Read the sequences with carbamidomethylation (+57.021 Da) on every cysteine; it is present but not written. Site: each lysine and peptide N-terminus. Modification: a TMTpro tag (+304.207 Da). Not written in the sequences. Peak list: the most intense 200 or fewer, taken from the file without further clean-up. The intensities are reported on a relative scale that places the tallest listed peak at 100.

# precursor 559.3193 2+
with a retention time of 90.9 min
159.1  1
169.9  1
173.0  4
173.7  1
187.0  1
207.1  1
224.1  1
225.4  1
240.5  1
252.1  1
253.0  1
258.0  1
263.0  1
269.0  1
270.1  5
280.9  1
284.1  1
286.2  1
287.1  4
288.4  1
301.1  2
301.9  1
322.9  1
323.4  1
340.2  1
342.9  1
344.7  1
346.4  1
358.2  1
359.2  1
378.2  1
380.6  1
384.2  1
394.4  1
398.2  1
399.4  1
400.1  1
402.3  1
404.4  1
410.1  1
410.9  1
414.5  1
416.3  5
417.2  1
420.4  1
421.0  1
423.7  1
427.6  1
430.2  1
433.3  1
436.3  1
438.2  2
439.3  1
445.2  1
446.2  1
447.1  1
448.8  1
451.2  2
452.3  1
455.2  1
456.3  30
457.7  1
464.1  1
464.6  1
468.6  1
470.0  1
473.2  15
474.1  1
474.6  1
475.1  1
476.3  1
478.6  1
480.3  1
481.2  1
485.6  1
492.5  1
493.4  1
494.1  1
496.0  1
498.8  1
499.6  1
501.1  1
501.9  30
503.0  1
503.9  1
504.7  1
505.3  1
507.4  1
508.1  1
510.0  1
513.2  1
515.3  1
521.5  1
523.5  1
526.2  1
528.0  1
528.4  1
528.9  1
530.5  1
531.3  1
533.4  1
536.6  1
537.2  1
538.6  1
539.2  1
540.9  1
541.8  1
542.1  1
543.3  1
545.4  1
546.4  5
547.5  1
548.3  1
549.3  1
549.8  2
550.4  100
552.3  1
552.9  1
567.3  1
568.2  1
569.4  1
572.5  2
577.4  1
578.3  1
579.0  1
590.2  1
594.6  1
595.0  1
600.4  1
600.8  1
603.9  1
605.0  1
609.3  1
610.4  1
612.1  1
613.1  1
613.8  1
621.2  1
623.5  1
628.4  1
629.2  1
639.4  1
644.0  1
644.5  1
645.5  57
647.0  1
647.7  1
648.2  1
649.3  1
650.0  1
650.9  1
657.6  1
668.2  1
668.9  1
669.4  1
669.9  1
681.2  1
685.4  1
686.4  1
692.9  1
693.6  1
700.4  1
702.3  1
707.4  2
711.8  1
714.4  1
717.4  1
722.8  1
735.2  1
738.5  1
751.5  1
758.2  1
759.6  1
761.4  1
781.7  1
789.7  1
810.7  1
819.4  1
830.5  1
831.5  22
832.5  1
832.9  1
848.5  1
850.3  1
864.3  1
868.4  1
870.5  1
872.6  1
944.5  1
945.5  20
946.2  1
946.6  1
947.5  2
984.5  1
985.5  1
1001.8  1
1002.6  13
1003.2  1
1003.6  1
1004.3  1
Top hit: QIVWNGP
P(correct): 0.99
Close rivals: n/a
PTMs: only the fixed ones; Formula: C46[13C]7H81N11[15N]2O13; Calculated mass: 1116.6252 Da; Bond coverage: 5 of 6; Source protein: Phosphoglycerate kinase 1 (Pgk1, P09411); Protein positions: 333-339; Neutral mass: 1116.624 Da; Order not fixed by the main ion series: Q1-I2
Ion assignments: 173.0 is y2; 270.1 is y3-NH3; 287.1 is y3; 456.3 is y4-NH3; 473.2 is y4; 474.1 is y4 iso1; 546.4 is b2; 547.5 is b2 iso1; 550.4 is prec-H2O(2+); 645.5 is b3; 831.5 is b4; 832.5 is b4 iso1; 945.5 is b5; 1002.6 is b6

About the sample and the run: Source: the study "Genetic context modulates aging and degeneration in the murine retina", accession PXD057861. Taxonomy: Mus musculus. Recorded for this sample: material: retina; mixed conditions: nine mouse strains at 4, 12 and 18 months, both sexes, plus pooled carrier channel. The protein sample was treated with trypsin for digestion. Instrument: Orbitrap Eclipse, CID. Fragment m/z values are accurate only to about 0.5.